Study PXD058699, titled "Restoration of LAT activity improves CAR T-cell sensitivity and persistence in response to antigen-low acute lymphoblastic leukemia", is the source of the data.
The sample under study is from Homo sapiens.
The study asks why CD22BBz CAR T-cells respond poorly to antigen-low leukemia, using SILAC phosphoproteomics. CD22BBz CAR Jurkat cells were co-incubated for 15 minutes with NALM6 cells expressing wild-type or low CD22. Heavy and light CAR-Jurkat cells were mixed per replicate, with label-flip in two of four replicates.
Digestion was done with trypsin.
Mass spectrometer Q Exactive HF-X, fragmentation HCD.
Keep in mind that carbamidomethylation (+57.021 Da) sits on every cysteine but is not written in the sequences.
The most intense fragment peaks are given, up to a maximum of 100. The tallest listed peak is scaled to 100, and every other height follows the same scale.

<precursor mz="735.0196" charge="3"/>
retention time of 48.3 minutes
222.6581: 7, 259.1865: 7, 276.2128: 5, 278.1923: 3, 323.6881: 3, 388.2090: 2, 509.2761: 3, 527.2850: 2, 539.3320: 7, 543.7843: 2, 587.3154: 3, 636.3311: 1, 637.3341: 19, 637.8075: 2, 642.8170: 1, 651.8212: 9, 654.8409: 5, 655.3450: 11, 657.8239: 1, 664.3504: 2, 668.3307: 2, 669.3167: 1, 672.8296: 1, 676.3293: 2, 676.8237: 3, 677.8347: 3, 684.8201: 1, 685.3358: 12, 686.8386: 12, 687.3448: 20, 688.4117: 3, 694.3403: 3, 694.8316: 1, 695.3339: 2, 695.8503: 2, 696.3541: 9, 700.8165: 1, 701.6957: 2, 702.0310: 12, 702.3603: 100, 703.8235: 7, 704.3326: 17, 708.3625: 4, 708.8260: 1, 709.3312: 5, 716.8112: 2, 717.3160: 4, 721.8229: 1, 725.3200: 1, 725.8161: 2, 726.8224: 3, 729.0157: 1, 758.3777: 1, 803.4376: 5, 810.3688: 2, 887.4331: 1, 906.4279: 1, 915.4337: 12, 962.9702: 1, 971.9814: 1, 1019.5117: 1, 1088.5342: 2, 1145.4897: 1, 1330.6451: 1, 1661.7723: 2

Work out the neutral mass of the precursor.
2202.037 Da. Working: subtract the proton mass 1.00728 from the m/z, then multiply by 3.

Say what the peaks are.
| m/z | ion |
|---|---|
| 222.6581 | y3^2 |
| 323.6881 | y5^2 |
| 388.2090 | y6^2 |
| 509.2761 | y8^2 |
| 700.8165 | y11^2 |
| 276.2128 | b2 |
| 688.4117 | b6 |
| 803.4376 | b7 |
| 1019.5117 | b9 |
| 758.3777 | y6-NH3 |
| 887.4331 | y7-NH3 |
| 543.7843 | y9-H3PO4^2 |
| 651.8212 | y11-H3PO4^2 |
| 709.3312 | y12-H3PO4^2 |
| 810.3688 | y14-H3PO4^2 |
| 915.4337 | y16-H3PO4^2 |
| 259.1865 | b2-NH3 |
| 278.1923 | b5-H2O^2 |
| 1088.5342 | b10-H3PO4 |
| 1661.7723 | b15-H3PO4 |
| 962.9702 | b17-H3PO4^2 |
| 702.3603 | prec-H3PO4^3 |
| 729.0157 | prec-H2O^3 |

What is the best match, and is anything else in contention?
LR[Label:13C(6)]PISDDSES[Phospho]IEESDTR[Label:13C(6)]R[Label:13C(6)], probability 98%

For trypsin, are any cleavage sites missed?
The peptide contains none.